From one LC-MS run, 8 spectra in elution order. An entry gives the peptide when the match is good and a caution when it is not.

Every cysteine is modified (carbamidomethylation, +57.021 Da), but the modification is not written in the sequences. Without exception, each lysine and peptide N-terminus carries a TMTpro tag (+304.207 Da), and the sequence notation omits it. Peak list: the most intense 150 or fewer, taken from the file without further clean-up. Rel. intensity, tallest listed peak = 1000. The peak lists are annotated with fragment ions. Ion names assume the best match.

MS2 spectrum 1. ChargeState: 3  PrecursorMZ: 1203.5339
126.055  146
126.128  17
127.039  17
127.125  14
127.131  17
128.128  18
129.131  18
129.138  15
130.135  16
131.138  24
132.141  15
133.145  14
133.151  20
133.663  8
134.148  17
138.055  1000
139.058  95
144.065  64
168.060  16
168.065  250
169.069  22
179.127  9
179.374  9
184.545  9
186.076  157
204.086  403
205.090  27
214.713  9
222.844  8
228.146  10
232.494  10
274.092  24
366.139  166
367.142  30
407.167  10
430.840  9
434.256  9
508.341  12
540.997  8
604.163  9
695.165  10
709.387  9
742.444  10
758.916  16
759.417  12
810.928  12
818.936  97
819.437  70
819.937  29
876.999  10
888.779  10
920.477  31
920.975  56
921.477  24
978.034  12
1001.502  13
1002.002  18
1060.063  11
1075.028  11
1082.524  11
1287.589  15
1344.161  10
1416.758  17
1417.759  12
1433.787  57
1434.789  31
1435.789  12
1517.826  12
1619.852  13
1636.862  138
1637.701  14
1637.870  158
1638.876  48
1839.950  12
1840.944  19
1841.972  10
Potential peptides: unknown

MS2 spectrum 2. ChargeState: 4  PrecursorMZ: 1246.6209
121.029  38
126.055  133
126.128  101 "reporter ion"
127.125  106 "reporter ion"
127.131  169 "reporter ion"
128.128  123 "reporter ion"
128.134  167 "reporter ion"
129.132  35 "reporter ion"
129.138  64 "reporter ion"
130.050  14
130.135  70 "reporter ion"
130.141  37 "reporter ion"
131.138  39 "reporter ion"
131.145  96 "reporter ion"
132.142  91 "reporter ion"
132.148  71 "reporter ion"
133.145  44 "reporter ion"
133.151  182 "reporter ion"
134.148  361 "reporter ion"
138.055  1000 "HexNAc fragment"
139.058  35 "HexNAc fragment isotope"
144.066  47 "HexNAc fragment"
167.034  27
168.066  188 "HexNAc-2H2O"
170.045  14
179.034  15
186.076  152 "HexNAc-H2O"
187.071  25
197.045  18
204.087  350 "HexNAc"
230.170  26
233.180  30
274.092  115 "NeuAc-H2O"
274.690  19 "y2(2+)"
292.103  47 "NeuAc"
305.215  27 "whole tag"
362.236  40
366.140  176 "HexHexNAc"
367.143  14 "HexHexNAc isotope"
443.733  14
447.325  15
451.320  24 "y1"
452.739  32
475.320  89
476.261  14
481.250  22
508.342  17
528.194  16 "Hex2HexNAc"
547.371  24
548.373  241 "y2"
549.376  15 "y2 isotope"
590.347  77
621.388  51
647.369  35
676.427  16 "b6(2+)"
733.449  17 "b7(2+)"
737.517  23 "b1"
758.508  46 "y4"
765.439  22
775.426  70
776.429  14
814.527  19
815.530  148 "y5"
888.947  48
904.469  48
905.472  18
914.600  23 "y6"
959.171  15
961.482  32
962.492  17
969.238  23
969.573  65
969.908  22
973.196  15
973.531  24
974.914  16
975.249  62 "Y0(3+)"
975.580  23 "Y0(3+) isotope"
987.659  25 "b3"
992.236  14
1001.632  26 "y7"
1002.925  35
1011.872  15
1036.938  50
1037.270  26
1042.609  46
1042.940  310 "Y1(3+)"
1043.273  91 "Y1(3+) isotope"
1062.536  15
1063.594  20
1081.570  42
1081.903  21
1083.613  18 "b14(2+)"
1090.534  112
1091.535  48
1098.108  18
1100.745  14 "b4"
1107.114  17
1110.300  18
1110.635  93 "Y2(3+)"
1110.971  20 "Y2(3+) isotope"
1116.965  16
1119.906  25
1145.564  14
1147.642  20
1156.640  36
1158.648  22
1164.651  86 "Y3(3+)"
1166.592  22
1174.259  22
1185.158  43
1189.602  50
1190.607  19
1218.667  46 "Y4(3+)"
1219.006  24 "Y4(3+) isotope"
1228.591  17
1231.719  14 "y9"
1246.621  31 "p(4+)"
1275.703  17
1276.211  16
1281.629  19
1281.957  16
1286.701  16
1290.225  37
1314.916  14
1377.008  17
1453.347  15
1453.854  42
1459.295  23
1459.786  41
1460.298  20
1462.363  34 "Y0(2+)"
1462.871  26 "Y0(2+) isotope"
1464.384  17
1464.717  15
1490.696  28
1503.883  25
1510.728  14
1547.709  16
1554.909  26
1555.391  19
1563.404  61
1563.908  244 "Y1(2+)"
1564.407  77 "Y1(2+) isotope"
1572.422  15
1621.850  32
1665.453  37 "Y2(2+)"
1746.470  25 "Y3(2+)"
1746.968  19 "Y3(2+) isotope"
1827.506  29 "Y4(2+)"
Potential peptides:
1. KLHINHNNLTESVGPLPK, glycosylated (about 2060 Da of glycan, composition uncertain) (0.90)

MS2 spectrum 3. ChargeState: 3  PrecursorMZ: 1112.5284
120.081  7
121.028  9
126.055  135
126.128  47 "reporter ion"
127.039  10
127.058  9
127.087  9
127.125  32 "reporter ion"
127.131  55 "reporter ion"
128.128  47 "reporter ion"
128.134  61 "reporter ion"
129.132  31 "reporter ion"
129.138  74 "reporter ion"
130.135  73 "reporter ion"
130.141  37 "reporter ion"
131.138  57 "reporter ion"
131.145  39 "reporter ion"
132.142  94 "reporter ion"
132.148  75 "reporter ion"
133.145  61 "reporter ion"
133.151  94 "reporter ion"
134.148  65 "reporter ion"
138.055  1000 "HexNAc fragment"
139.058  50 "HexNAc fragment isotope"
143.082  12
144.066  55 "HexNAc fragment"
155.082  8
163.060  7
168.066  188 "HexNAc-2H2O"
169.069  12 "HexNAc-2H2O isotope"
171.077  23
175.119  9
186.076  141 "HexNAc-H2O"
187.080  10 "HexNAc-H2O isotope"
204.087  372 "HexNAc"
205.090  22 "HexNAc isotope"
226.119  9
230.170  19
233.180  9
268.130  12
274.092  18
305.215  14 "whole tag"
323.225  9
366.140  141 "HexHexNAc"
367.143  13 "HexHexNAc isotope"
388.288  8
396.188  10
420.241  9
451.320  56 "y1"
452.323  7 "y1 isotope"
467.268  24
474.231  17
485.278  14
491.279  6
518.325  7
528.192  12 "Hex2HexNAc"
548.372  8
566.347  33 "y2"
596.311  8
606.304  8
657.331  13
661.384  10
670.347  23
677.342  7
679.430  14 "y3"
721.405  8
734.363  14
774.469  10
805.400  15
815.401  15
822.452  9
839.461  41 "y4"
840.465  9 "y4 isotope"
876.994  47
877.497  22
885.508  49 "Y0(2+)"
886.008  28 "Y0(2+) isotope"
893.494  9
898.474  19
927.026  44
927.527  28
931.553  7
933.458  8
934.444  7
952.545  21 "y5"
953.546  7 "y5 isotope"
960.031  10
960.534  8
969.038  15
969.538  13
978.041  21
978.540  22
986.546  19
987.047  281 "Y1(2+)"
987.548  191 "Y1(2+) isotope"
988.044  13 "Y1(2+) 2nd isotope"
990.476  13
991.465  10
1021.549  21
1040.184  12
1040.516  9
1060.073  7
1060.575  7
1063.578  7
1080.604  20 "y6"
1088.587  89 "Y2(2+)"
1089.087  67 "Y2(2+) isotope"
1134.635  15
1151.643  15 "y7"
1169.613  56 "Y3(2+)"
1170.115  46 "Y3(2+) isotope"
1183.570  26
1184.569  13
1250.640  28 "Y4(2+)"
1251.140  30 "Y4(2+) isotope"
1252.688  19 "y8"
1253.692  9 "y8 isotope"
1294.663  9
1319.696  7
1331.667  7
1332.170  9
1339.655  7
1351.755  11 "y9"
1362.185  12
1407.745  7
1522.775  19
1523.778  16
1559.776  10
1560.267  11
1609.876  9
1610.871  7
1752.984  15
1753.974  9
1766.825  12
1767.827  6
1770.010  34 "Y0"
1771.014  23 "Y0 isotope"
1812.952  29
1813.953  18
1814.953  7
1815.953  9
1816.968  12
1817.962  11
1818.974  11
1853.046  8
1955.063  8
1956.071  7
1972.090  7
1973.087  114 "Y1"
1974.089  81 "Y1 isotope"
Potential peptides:
1. NVTAQICIDK, glycosylated (about 1566 Da of glycan, composition uncertain) (0.90)

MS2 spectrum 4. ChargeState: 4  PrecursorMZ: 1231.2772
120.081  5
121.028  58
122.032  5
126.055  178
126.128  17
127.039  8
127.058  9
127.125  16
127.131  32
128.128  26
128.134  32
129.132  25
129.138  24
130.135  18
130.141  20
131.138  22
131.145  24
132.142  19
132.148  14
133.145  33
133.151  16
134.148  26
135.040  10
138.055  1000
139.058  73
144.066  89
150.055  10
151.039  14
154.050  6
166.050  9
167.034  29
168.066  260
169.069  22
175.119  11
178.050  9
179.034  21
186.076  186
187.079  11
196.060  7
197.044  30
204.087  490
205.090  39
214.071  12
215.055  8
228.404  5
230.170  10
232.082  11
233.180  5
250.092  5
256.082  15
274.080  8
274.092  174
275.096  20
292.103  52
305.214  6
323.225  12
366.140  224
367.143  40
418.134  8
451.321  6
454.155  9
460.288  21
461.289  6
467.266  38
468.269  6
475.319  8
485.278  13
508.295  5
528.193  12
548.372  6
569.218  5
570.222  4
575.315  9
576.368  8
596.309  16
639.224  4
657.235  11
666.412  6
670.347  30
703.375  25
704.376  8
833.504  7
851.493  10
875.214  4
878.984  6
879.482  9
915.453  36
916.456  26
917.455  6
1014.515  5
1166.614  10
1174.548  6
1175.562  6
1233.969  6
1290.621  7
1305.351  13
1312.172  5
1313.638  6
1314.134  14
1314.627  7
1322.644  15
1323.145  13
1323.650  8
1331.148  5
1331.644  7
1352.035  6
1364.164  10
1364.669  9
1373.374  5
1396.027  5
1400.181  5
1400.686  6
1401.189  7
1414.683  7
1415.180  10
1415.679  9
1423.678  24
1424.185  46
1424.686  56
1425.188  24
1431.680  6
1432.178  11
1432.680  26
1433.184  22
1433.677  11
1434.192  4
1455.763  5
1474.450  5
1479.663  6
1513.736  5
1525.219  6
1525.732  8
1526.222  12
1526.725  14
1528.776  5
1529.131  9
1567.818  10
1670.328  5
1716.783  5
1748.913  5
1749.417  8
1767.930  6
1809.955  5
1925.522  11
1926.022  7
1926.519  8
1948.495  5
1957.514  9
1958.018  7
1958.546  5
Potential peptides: unidentified

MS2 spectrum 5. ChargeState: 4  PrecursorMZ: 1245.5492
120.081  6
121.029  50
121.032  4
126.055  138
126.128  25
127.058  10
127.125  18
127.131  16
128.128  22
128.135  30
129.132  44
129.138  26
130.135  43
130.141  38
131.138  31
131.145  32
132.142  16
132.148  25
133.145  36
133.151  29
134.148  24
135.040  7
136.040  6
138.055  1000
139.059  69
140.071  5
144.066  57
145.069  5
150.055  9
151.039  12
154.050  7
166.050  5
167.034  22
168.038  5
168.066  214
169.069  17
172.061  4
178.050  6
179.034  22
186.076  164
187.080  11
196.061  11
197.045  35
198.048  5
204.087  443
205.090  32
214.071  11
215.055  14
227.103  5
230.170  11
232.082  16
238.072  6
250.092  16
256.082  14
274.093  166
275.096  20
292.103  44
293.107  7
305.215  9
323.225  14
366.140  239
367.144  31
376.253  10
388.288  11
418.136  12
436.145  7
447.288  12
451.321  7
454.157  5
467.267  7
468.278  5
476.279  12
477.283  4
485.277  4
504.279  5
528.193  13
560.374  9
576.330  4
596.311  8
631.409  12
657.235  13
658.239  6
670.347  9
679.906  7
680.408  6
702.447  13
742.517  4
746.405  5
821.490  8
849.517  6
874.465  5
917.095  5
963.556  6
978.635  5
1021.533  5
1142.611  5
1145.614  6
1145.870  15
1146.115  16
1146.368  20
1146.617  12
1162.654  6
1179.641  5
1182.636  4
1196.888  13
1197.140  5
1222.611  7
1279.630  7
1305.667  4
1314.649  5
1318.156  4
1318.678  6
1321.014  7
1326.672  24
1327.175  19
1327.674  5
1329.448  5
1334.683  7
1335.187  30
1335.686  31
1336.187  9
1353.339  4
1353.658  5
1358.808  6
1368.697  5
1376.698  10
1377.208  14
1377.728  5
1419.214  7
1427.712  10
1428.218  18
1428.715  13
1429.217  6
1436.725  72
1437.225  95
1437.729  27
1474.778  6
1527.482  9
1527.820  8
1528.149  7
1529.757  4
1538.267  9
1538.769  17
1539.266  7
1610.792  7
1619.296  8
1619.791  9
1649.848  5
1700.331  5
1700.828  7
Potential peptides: not identified

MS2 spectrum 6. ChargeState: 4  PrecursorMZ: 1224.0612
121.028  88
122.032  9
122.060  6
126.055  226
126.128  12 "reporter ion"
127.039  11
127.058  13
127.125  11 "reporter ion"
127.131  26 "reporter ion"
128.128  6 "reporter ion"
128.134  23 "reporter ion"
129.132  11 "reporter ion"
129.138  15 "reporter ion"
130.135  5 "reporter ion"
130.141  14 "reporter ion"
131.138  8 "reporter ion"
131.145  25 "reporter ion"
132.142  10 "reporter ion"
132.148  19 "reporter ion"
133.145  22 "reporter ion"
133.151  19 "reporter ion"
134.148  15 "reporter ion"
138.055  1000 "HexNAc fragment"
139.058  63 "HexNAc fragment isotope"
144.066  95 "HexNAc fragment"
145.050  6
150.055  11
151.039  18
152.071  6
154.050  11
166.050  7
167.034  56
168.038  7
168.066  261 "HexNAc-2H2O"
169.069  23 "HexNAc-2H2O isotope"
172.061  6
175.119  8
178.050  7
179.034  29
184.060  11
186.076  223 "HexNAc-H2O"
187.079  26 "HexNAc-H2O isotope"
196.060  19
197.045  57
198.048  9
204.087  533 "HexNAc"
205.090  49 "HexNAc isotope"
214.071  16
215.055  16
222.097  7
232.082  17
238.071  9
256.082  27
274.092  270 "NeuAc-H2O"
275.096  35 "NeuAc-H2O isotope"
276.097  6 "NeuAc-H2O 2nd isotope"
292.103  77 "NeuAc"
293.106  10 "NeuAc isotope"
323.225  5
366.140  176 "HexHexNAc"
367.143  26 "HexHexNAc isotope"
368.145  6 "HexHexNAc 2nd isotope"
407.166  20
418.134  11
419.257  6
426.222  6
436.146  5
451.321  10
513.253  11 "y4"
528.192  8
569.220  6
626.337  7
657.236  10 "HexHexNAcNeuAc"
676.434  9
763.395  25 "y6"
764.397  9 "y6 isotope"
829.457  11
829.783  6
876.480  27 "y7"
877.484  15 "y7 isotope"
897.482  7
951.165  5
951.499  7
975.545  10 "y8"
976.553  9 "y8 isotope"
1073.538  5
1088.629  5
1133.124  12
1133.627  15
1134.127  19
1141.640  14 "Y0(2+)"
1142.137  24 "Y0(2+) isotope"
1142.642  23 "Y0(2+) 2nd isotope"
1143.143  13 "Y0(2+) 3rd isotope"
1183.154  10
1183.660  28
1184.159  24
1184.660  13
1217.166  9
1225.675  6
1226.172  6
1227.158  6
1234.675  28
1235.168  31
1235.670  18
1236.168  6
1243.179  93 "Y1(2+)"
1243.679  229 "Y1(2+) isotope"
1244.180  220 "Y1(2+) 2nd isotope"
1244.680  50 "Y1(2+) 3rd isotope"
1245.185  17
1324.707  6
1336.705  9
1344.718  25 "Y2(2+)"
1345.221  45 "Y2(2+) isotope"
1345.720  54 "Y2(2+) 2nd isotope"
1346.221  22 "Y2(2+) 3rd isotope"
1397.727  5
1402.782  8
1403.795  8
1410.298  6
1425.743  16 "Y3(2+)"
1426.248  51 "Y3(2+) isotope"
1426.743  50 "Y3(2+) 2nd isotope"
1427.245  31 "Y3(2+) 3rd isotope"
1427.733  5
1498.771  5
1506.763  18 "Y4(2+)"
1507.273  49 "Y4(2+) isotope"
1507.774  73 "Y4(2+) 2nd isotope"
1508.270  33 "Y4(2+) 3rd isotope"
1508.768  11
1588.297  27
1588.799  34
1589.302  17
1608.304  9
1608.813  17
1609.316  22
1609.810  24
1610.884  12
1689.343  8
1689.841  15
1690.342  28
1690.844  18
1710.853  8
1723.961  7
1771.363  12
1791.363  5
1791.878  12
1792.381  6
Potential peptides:
1. NSFN[Glycan:HexNAc6Hex5NeuAc2]ISNLLVLHLSHNR (0.90)
Modified residues: an N-glycan of composition HexNAc6Hex5NeuAc2 on N4
Molecular formula: C195[13C]7H327N37[15N]2O99
Bond coverage: 4 of 16

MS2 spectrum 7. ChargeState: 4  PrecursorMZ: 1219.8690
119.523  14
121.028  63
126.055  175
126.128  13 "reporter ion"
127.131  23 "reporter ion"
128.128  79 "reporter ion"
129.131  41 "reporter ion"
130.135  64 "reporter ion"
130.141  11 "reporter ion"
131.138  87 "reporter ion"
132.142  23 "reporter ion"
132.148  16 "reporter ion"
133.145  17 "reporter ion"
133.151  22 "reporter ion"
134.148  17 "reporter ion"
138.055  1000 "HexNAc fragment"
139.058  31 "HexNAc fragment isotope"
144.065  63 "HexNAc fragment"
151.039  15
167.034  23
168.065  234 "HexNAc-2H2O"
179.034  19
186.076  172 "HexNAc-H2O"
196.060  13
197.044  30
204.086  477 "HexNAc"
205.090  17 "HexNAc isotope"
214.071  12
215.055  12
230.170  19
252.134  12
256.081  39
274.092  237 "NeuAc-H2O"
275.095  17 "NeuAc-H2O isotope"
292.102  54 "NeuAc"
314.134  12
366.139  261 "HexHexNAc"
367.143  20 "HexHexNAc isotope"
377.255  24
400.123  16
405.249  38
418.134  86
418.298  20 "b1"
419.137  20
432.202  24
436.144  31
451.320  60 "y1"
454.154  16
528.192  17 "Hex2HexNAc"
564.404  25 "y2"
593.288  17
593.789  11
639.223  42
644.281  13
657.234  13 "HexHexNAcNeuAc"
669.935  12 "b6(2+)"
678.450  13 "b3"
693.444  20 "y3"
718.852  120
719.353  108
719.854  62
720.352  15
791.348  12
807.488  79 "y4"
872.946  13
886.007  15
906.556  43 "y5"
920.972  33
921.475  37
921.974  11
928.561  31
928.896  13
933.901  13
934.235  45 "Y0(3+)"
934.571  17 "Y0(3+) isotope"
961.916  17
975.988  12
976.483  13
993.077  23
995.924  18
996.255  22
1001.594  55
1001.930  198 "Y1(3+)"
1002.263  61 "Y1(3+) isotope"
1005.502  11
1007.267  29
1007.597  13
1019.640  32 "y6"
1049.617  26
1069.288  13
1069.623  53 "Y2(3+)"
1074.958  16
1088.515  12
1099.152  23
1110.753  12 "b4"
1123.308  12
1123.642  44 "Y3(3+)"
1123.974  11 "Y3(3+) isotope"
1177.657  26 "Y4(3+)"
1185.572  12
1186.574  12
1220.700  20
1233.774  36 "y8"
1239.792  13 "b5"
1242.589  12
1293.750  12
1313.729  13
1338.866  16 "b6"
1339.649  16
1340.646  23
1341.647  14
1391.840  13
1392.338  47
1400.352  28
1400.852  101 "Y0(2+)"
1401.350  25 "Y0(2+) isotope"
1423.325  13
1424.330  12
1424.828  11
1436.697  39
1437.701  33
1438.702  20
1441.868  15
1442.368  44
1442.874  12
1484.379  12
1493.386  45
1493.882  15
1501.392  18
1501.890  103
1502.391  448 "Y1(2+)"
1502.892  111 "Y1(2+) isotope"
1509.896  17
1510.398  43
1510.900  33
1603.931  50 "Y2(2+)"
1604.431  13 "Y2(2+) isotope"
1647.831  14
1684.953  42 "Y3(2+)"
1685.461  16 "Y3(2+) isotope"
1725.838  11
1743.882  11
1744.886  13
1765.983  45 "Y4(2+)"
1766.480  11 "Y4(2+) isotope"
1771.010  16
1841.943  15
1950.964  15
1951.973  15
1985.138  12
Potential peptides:
1. IFLKEVN[Glycan:HexNAc4Hex6NeuAc1]DTLLVNELK (0.90)
Modified residues: an N-glycan of composition HexNAc4Hex6NeuAc1 on N7
Molecular formula: C190[13C]21H350N28[15N]6O93
Bond coverage: 12 of 15

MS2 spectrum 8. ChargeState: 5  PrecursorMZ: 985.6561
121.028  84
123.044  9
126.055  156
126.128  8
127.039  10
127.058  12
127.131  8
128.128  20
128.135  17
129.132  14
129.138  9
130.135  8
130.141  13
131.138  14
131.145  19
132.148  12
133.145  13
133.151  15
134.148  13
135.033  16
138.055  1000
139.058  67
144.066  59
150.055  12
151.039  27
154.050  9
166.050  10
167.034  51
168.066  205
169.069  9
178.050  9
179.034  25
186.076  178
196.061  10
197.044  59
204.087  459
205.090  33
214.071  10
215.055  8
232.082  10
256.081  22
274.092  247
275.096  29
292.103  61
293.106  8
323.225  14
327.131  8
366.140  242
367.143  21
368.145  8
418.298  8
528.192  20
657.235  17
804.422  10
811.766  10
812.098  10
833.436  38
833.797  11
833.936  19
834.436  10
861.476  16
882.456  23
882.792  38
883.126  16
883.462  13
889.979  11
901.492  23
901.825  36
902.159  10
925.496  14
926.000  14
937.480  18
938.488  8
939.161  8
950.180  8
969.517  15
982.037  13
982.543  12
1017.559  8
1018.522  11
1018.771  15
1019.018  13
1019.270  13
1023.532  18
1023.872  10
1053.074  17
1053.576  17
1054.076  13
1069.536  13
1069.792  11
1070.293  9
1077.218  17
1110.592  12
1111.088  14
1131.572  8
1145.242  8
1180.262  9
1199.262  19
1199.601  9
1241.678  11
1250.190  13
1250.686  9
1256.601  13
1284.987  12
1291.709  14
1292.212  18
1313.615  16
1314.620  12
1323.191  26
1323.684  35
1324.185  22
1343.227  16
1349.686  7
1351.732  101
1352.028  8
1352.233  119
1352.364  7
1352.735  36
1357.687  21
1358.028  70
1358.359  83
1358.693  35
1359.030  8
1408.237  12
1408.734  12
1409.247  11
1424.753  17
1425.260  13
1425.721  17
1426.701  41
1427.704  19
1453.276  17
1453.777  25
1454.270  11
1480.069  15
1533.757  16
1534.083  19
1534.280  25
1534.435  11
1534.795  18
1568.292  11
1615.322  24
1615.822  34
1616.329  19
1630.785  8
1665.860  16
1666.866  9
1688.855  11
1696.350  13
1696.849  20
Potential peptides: not identified

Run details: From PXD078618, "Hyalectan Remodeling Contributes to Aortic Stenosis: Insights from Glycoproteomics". Species: Homo sapiens. Glycoproteomic profiling of human aortic valve leaflets to study extracellular matrix and proteoglycan (hyalectan) remodeling in calcific aortic valve disease. Control valves from transplant donors were compared with noncalcified and calcified regions of diseased valves, multiplexed by TMTpro labelling with a pooled reference channel. Guanidine HCl extracts of valve leaflets; reduction, alkylation, trypsin/LysC digestion, C18 cleanup, TMTpro 16plex labelling, HILIC-Z glycopeptide enrichment into 16 fractions; nanoLC C18 on Orbitrap Ascend with HCD-alt-EThcD. Conditions of this sample: material: aortic valve leaflet; extract: guanidine HCl extract, glycopeptide enriched (HILIC-Z); multiplexed groups: control valve, noncalcified and calcified regions of diseased valve, pooled reference. Cleaved with trypsin. Tandem mass spectra were obtained on Orbitrap Ascend by means of HCD fragmentation.